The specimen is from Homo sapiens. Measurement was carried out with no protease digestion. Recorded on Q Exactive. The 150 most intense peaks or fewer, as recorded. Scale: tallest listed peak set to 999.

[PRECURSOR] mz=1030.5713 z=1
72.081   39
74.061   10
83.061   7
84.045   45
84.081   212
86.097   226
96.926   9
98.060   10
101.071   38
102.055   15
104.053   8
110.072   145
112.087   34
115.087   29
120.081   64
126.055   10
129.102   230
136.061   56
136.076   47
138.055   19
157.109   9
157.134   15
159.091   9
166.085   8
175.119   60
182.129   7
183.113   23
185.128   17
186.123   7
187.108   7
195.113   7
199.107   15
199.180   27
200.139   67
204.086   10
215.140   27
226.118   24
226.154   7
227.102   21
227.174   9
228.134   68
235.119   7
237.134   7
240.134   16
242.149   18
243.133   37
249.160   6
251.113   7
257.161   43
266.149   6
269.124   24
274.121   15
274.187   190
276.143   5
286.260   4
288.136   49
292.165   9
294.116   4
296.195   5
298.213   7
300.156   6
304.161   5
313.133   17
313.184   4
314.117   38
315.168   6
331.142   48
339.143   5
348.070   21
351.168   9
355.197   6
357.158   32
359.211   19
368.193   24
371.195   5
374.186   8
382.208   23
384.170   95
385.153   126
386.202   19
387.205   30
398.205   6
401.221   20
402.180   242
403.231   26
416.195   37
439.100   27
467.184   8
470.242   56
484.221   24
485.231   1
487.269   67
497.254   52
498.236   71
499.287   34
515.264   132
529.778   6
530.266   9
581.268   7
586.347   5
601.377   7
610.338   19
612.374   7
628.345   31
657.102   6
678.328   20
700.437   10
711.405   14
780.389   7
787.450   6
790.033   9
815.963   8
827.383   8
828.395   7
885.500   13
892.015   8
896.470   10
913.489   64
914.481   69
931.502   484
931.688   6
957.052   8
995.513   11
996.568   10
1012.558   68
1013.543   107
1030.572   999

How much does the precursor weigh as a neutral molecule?
By the relation M = (m/z − 1.00728) × 1, M is 1029.564 Da.

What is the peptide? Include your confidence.
QVCAIIERV [confident, 99%]

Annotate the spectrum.
y2 +RV: 274.187
y3 +E: 403.231
y6 +AII: 700.437
b2 +QV: 228.134
b3 +C: 331.142
b4 +A: 402.180
b5 +I: 515.264
b6 +I: 628.345
b8 +ER: 913.489
y4-17: 499.287
y5-17: 612.374
b4-18: 384.170
b4-17: 385.153
b5-18: 497.254
b5-17: 498.236
b6-18: 610.338
b8-17: 896.470
a1: 101.071
a2: 200.139
a4: 374.186
a5: 487.269
a8: 885.500
precursor-18: 1012.558
precursor-17: 1013.543
precursor: 1030.572
internal-AI-28: 157.134
internal-AI: 185.128
internal-II-28: 199.180
internal-IE-28: 215.140
internal-II: 227.174
internal-IE: 243.133
internal-VCA: 274.121
internal-CAI: 288.136
internal-AII: 298.213
internal-VCAI: 387.205
internal-CAII: 401.221
imm(V): 72.081
imm(E-18): 84.045
imm(L/I): 86.097
imm(E): 102.055
imm(R-17): 112.087

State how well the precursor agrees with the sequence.
We calculate m/z 1030.5714, so the error is -0.1 ppm.